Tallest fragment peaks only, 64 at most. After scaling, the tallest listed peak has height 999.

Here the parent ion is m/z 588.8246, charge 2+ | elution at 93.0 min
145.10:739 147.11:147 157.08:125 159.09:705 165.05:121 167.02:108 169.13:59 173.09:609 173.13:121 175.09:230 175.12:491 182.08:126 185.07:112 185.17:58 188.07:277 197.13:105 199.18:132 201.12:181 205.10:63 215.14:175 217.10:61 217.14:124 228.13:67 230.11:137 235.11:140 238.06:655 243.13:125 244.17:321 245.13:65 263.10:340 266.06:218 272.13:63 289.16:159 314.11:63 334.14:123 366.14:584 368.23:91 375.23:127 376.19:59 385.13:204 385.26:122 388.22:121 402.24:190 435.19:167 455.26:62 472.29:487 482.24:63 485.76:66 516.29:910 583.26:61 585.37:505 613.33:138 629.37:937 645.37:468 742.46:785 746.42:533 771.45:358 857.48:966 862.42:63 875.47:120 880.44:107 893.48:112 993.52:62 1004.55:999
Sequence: TAFDLLNLNR
Est. probability: 0.99
Other candidates: none found
Modified residues: none
Chemical formula: C52H85N15O16
Calculated monoisotopic mass: 1175.6299 Da
Intensity explained: 46%
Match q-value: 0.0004
Taxon: Rattus norvegicus
Peak identities:
| m/z | ion |
|---|---|
| 145.10 | a2+ |
| 173.09 | b2+ |
| 175.12 | y1+ |
| 228.13 | int. LN |
| 235.11 | int. FD-CO |
| 263.10 | int. FD |
| 272.13 | y2-NH3+ |
| 289.16 | y2+ |
| 334.14 | int. AFD |
| 376.19 | int. FDL |
| 402.24 | y3+ |
| 435.19 | b4+ |
| 455.26 | int. LNLN |
| 516.29 | y4+ |
| 629.37 | y5+ |
| 742.46 | y6+ |
| 857.48 | y7+ |
| 1004.55 | y8+ |

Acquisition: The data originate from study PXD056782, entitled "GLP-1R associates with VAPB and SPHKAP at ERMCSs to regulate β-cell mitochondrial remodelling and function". The sample was sourced from Rattus norvegicus. The sample: material: beta cell line (insulinoma cells); extract: anti-FLAG co-immunoprecipitate, on-bead tryptic digest. Protease for the digest: trypsin. The measurements used Q Exactive as the mass spectrometer and HCD for fragmentation.